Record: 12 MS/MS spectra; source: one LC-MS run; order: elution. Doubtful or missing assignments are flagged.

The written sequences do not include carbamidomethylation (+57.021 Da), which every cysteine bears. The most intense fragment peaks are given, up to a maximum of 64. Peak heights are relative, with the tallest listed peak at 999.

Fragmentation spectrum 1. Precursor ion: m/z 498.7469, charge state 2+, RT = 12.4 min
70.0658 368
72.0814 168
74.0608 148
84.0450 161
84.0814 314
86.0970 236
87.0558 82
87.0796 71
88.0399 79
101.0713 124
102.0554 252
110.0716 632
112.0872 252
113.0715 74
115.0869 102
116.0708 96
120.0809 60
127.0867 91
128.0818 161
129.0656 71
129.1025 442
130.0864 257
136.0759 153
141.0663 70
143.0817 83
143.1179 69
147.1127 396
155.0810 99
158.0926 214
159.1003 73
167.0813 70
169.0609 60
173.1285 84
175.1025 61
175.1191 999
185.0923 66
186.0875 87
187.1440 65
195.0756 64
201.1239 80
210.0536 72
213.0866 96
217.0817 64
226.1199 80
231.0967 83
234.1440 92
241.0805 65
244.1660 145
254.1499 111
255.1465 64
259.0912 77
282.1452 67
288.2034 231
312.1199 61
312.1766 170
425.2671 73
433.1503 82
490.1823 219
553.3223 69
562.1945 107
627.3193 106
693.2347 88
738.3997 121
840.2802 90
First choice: EEANQLHR
Confidence: 80%
Explained peaks:
  84.05 immonium E-H2O
  86.10 immonium L/I
  87.06 immonium N
  101.07 immonium Q
  102.06 a1
  110.07 immonium H
  112.09 immonium R-NH3
  158.09 y1-NH3
  175.12 y1
  231.10 a2
  241.08 b2-H2O
  259.09 b2
  312.12 b3-H2O
  312.18 y2
  425.27 y3
  553.32 y4
  738.40 y6

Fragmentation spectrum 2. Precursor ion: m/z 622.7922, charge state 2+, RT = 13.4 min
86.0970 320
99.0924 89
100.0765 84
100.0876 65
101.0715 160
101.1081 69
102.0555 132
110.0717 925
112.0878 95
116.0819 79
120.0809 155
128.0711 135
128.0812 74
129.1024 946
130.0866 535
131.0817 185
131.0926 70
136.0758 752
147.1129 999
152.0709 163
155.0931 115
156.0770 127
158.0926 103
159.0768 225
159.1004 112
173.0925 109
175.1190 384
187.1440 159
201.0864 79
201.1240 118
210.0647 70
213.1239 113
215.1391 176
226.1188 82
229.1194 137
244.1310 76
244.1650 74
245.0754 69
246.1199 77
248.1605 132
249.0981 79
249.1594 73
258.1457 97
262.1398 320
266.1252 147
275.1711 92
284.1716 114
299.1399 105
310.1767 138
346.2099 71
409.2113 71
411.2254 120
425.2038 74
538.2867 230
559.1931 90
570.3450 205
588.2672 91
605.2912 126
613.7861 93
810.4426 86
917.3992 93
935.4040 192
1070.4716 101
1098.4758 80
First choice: ISDRDSSSSYK
Confidence: 55%
Explained peaks:
  86.10 immonium L/I
  101.11 immonium K
  112.09 immonium R-NH3
  129.10 y1-H2O
  130.09 y1-NH3
  136.08 immonium Y
  147.11 y1
  201.12 b2
  310.18 y2
  613.79 precursor-H2O 2+
  917.40 b9-H2O
  935.40 b9
  1070.47 a10
  1098.48 b10

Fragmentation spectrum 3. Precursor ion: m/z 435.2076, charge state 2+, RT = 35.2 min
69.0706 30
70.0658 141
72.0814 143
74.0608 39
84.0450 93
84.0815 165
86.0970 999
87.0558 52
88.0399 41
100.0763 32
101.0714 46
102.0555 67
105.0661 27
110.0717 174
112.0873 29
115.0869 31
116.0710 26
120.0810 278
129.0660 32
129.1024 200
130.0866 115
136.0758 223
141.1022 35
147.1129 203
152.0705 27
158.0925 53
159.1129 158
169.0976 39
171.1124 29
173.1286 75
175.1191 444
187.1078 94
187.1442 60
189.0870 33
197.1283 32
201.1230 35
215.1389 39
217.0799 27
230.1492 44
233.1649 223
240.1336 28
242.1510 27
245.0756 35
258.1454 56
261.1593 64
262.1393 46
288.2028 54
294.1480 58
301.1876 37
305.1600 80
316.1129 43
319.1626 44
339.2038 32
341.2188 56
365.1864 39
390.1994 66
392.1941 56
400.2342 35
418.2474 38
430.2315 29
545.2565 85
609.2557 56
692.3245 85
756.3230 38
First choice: IFDEAM[Oxidation]K
Confidence: 75%
Explained peaks:
  84.05 immonium E-H2O
  84.08 immonium K-NH3
  86.10 immonium L/I
  88.04 immonium D
  102.06 immonium E
  120.08 immonium F
  129.10 y1-H2O
  130.09 y1-NH3
  147.11 y1
  230.15 y2-CH4SO
  233.16 a2
  261.16 b2
  294.15 y2
  301.19 y3-CH4SO
  316.11 internal DEA
  365.19 y3
  430.23 y4-CH4SO
  545.26 y5-CH4SO
  609.26 y5
  692.32 y6-CH4SO
  756.32 y6

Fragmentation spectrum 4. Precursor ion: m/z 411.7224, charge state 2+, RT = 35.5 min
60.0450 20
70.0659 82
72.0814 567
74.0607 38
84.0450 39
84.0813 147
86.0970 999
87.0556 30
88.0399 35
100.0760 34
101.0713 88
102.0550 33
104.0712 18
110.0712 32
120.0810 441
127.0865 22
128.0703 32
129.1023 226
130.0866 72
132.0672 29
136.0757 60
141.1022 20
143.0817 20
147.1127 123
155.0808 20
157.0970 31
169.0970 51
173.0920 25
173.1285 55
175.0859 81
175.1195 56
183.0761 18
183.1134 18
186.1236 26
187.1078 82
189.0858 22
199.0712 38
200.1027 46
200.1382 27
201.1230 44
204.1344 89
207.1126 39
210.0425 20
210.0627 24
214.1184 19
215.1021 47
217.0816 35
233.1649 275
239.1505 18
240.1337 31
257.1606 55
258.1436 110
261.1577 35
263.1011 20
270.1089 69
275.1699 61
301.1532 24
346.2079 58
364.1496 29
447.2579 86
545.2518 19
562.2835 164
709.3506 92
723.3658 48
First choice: LFDTAQK
Confidence: 95%
Mass error: +2.3 ppm
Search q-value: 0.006
Explained peaks:
  74.06 immonium T
  84.05 immonium Q-NH3
  84.08 immonium K-NH3
  86.10 immonium L/I
  88.04 immonium D
  101.07 immonium Q
  120.08 immonium F
  129.10 y1-H2O
  130.09 y1-NH3
  147.11 y1
  155.08 internal TA-H2O
  173.09 internal TA
  189.09 internal DT-CO
  199.07 internal DT-H2O
  200.10 internal AQ
  217.08 internal DT
  233.16 a2
  257.16 y2-H2O
  258.14 y2-NH3
  261.16 b2
  263.10 internal FD
  275.17 y2
  346.21 y3
  364.15 internal FDT
  447.26 y4
  545.25 y5-NH3
  562.28 y5
  709.35 y6

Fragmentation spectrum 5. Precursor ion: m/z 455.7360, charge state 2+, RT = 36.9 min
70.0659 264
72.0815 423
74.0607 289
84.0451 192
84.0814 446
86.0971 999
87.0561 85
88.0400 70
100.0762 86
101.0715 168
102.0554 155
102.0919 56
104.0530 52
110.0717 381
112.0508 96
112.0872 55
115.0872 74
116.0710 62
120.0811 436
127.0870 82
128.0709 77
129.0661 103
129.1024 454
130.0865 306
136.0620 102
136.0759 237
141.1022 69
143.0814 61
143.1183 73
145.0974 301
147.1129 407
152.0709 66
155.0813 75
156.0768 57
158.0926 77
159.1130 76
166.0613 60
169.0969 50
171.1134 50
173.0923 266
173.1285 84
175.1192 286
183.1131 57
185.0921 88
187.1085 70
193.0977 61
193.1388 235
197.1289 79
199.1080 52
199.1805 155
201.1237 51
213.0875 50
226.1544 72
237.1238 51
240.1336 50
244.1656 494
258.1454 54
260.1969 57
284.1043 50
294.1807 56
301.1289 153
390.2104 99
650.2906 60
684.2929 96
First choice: no reliable match

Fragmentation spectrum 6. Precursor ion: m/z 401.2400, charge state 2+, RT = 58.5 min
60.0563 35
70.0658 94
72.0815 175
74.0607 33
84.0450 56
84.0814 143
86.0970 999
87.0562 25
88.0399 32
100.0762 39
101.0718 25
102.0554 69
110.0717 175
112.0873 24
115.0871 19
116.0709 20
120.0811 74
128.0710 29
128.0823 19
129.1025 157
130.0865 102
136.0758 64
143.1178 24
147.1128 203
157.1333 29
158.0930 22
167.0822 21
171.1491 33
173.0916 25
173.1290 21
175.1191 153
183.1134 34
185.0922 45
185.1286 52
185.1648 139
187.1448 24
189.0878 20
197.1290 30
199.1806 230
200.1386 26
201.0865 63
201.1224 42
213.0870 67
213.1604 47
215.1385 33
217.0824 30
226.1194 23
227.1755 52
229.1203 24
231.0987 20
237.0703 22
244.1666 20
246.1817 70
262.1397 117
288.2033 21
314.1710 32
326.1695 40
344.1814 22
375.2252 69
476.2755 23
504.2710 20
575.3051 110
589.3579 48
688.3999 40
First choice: IIAELDK
Confidence: 90%
Mass error: +1.3 ppm
Explained peaks:
  84.05 immonium E-H2O
  84.08 immonium K-NH3
  86.10 immonium L/I
  88.04 immonium D
  102.06 immonium E
  129.10 y1-H2O
  130.09 y1-NH3
  147.11 y1
  157.13 internal IA-CO
  173.09 internal AE-CO
  185.13 internal IA
  199.18 a2
  201.09 internal AE
  201.12 internal LD-CO
  227.18 b2
  229.12 internal LD
  262.14 y2
  314.17 internal IAE
  375.23 y3
  504.27 y4
  575.31 y5
  688.40 y6

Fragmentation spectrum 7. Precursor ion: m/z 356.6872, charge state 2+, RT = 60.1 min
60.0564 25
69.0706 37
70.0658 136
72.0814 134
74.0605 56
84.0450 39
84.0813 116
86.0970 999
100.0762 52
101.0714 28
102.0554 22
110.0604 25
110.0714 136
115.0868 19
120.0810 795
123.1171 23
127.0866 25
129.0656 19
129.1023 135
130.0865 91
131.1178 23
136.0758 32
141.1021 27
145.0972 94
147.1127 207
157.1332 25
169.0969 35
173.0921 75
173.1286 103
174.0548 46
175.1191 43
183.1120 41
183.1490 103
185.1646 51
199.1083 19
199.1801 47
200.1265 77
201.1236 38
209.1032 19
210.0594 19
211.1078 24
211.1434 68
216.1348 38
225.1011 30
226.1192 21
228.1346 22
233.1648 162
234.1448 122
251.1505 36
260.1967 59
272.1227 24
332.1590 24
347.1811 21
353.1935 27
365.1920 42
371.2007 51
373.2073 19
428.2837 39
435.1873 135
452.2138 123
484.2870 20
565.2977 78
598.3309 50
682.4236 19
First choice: unknown

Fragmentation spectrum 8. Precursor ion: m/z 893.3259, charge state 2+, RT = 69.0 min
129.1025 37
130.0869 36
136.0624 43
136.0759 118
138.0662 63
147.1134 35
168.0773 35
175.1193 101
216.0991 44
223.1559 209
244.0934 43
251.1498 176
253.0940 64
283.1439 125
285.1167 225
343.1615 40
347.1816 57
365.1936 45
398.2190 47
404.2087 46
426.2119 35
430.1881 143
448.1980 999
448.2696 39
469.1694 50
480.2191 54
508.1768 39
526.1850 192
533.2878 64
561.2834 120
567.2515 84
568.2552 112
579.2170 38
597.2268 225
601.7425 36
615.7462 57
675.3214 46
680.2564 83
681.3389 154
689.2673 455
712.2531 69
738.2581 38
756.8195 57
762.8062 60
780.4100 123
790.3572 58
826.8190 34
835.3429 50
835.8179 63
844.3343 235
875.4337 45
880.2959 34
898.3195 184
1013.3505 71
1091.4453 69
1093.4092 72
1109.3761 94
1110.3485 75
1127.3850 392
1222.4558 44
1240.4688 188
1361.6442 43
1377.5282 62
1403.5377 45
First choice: unidentified

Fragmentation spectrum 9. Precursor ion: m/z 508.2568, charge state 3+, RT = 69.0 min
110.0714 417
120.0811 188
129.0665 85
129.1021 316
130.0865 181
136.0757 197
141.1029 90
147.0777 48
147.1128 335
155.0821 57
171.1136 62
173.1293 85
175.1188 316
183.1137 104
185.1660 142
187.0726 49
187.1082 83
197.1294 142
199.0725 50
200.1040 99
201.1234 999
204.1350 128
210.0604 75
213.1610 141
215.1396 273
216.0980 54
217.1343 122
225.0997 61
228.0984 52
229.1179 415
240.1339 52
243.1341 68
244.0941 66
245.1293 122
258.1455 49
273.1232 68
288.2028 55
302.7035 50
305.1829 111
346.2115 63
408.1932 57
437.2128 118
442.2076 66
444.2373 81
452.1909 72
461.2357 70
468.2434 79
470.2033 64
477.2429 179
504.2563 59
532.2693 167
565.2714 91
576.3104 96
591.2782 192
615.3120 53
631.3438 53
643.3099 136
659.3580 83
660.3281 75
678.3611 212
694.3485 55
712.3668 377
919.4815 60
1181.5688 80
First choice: unknown

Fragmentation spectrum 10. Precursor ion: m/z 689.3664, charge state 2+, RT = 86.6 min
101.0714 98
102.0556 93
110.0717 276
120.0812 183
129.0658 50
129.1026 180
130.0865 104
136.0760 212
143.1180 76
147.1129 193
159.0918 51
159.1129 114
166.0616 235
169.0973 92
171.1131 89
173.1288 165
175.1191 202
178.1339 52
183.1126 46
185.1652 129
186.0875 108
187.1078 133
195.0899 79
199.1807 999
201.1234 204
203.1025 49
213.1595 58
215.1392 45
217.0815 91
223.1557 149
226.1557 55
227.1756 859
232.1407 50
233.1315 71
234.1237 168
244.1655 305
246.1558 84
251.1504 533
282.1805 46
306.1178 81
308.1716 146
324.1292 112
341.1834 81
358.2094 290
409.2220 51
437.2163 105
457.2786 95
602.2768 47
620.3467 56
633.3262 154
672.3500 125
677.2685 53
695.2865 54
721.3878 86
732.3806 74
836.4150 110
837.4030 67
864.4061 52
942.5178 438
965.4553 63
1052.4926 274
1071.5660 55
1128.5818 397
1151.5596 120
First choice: LLVSEDTYVNPK
Confidence: 99%
Mass error: -0.4 ppm
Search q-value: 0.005
Explained peaks:
  102.06 immonium E
  129.10 y1-H2O
  130.09 y1-NH3
  136.08 immonium Y
  147.11 y1
  199.18 a2
  226.16 y2-H2O
  227.18 b2
  244.17 y2
  341.18 y3-NH3
  358.21 y3
  457.28 y4
  620.35 y5
  721.39 y6
  836.42 y7
  965.46 y8
  1052.49 y9
  1151.56 y10

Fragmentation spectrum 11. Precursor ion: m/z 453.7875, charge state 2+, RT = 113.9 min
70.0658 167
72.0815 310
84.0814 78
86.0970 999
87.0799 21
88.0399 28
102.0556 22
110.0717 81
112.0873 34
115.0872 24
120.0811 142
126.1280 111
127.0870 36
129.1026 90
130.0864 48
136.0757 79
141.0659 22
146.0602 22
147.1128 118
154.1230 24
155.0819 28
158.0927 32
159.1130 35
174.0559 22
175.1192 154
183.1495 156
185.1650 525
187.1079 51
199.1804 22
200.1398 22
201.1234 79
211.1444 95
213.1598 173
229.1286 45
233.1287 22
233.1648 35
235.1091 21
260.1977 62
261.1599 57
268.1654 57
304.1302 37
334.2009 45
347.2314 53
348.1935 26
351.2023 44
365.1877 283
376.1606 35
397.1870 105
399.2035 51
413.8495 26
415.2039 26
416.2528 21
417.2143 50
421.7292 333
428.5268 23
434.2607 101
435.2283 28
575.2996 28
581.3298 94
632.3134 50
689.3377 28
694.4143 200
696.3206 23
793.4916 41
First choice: IVLFSSLK
Confidence: 98%
Mass error: +2.0 ppm
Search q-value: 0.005
From protein: alpha-glucosidase (atgp-1, Q9XVU3)
Species: Caenorhabditis elegans
Explained peaks:
  72.08 immonium V
  84.08 immonium K-NH3
  86.10 immonium L/I
  120.08 immonium F
  129.10 y1-H2O
  130.09 y1-NH3
  147.11 y1
  185.17 a2
  201.12 internal SL
  213.16 b2
  233.16 internal LF-CO
  235.11 internal FS
  260.20 y2
  261.16 internal LF
  347.23 y3
  348.19 internal LFS
  416.25 y4-H2O
  434.26 y4
  581.33 y5
  694.41 y6

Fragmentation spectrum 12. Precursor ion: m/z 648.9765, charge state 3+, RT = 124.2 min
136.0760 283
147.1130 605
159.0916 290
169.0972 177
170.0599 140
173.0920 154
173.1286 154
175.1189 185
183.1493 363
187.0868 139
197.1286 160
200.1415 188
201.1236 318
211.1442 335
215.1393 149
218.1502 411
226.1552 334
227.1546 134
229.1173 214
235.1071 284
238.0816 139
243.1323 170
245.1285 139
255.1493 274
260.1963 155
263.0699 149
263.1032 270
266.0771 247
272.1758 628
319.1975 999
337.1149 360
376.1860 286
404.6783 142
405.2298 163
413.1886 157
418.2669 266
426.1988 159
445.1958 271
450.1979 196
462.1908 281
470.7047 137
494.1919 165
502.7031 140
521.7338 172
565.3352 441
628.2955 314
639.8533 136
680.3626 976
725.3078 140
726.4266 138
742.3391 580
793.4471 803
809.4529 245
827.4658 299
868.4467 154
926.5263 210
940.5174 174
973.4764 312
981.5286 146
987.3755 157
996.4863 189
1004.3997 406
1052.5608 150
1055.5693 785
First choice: not identified
Some peaks fit a peptide that may have been co-isolated: KPTADDNM[Oxidation]DFLDFVTAK/3 at m/z 648.64, with y1 147.11, y2 218.15, b2 226.16, y3 319.20, y4 418.27, y5 565.34, b6 628.30, y6 680.36, b7 742.34, y7 793.45, y8 940.52, b9 1004.40

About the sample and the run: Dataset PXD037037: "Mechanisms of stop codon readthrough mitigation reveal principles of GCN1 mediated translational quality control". The study covers Caenorhabditis elegans and Homo sapiens. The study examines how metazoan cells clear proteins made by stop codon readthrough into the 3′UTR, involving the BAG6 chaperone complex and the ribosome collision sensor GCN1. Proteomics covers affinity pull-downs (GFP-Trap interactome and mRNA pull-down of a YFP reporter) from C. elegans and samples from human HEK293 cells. The protease used was trypsin. The peptide ions were fragmented by HCD; the mass spectrometer was Q Exactive HF.